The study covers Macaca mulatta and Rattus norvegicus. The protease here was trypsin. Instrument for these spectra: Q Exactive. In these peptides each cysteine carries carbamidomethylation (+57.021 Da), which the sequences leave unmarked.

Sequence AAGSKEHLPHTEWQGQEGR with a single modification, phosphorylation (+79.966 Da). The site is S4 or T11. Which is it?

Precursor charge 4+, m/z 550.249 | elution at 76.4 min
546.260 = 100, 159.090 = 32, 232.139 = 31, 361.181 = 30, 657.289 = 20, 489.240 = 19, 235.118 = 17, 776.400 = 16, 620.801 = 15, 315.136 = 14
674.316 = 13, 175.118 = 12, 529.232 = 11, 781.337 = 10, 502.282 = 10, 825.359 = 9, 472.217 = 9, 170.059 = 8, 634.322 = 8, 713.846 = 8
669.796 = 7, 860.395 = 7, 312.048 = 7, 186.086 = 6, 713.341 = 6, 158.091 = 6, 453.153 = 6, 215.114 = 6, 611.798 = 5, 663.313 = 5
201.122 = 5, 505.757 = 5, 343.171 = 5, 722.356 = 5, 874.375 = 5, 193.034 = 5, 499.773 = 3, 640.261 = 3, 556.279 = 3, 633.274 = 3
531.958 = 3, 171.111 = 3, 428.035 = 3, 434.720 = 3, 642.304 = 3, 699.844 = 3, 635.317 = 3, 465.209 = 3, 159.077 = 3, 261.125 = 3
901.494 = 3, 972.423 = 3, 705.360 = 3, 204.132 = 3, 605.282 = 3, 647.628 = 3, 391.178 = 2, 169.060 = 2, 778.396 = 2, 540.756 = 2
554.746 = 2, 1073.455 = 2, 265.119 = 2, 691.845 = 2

The answer is S4, corresponding to AAGS(ph)KEHLPHTEWQGQEGR. Judged by b10^2 at 554.746 and b8 at 874.375, the fit is to S4 and not to T11.

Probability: 99%
Fragment matches: y1-17 (158.091) | Imm-W (159.090) | y1 (175.118) | QG internal (186.086) | y2-17 (215.114) | y2 (232.139) | PH internal (235.118) | y5-17^2 (265.119) | y3-18 (343.171) | y3 (361.181) | PHTE internal (465.209) | y4 (489.240) | b10-98^2 (505.757) | y5-17 (529.232) | y5 (546.260) | b10^2 (554.746) | b11-98^2 (556.279) | b12-98^2 (620.801) | y6-17 (657.289) | b7-98 (663.313) | b12^2 (669.796) | y6 (674.316) | b13-98^2 (713.846) | b8-98 (776.400) | y7 (860.395) | b8 (874.375) | y9-17 (1073.455)